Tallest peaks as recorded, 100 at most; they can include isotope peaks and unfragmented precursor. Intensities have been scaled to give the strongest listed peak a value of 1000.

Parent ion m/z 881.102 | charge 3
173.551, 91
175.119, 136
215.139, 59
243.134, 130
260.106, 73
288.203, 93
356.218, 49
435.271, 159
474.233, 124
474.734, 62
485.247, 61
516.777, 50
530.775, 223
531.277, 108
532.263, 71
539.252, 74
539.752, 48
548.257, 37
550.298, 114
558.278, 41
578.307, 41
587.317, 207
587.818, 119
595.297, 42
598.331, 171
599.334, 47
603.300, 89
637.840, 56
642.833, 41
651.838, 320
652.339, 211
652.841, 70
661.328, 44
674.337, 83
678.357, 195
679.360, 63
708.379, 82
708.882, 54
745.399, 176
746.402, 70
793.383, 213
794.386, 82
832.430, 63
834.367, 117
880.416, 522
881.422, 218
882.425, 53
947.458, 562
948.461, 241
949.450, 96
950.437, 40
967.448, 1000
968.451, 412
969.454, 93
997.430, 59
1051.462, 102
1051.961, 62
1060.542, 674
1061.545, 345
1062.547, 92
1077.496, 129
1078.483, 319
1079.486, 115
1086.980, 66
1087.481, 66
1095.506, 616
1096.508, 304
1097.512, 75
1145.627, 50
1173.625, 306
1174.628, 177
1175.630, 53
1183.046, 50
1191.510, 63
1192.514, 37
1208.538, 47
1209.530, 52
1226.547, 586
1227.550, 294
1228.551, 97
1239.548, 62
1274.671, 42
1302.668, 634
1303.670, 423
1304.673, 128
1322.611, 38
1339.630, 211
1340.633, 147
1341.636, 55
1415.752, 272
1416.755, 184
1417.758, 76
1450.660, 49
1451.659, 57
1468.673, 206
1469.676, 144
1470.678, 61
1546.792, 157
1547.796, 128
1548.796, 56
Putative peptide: NRDVLFSDLIELMQSSDQDFLR
Estimated probability: 99%
Backbone bonds with an ion: 17 of 21 | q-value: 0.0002 | Protein match: Unconventional myosin-If (Myo1f, P70248) | Location: 520-541 | Protein's organism: Mus musculus
Peak labels:
175.12  y1 +R
288.20  y2 +L
435.27  y3 +F
550.30  y4 +D
678.36  y5 +Q
793.38  y6 +D
967.45  y8 +SS
1095.51  y9 +Q
548.26  y9++
1226.55  y10 +M
1339.63  y11 +L
1468.67  y12 +E
485.25  b4
598.33  b5 +L
745.40  b6 +F
832.43  b7 +S
947.46  b8 +D
474.23  b8++
1060.54  b9 +L
530.78  b9++
1173.63  b10 +I
587.32  b10++
1302.67  b11 +E
651.84  b11++
1415.75  b12 +L
708.38  b12++
1546.79  b13 +M
661.33  y5-NH3
1077.50  y9-H2O
1078.48  y9-NH3
539.25  y9-H2O++
1208.54  y10-H2O
1209.53  y10-NH3
1322.61  y11-NH3
1450.66  y12-H2O
1451.66  y12-NH3
578.31  b10-H2O++
642.83  b11-H2O++
1145.63  a10
1274.67  a11
215.14  int(IE-CO)
243.13  int(IE)
260.11  int(MQ)
356.22  int(LIE)
474.73  b8++ isotope
531.28  b9++ isotope
539.75  y9-H2O++ isotope
587.82  b10++ isotope
599.33  b5 isotope
652.34  b11++ isotope
652.84  b11++ 2nd isotope
679.36  y5 isotope
708.88  b12++ isotope
746.40  b6 isotope
794.39  y6 isotope
948.46  b8 isotope
968.45  y8 isotope
969.45  y8 2nd isotope
1061.55  b9 isotope
1062.55  b9 2nd isotope
1079.49  y9-NH3 isotope
1096.51  y9 isotope
1097.51  y9 2nd isotope
1174.63  b10 isotope
1175.63  b10 2nd isotope
1227.55  y10 isotope
1228.55  y10 2nd isotope
1303.67  b11 isotope
1304.67  b11 2nd isotope
1340.63  y11 isotope
1341.64  y11 2nd isotope
1416.76  b12 isotope
1417.76  b12 2nd isotope
1469.68  y12 isotope
1470.68  y12 2nd isotope
1547.80  b13 isotope
1548.80  b13 2nd isotope

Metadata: The biological source of the sample is Mus musculus. Peptides were produced with trypsin as the protease. MS2 spectra: HCD, acquired on Orbitrap Fusion Lumos.